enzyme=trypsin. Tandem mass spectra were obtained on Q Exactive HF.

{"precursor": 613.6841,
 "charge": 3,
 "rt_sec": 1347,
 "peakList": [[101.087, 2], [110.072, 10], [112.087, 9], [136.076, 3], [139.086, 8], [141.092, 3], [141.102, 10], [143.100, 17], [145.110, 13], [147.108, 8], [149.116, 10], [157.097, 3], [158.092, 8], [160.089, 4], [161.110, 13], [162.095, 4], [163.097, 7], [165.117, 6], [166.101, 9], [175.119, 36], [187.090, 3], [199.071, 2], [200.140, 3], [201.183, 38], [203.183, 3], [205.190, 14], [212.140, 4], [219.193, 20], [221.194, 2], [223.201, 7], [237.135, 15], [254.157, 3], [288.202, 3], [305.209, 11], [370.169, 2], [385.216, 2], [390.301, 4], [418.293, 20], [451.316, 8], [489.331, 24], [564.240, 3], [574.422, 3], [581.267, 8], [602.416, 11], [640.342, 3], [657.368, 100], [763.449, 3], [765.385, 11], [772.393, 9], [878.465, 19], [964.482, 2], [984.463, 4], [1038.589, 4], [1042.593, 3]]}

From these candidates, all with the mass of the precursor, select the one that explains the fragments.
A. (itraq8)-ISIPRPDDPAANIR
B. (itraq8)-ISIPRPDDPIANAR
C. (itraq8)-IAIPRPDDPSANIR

C ((itraq8)-IAIPRPDDPSANIR). A count of matched b and y ions gives 3 for A, 2 for B and 8 for C.

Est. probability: 0.99
Ions assigned:
m/z 175.119: y1
m/z 288.202: y2
m/z 657.368: y6
m/z 772.393: y7
m/z 984.463: y9
m/z 418.293: b1
m/z 489.331: b2
m/z 602.416: b3
m/z 158.092: y1-NH3
m/z 385.216: y3-NH3
m/z 640.342: y6-NH3
m/z 390.301: a1
m/z 574.422: a3
m/z 370.169: internal PSAN
m/z 581.267: internal PRPDD
m/z 112.087: Imm-R-NH3
m/z 305.209: intact tag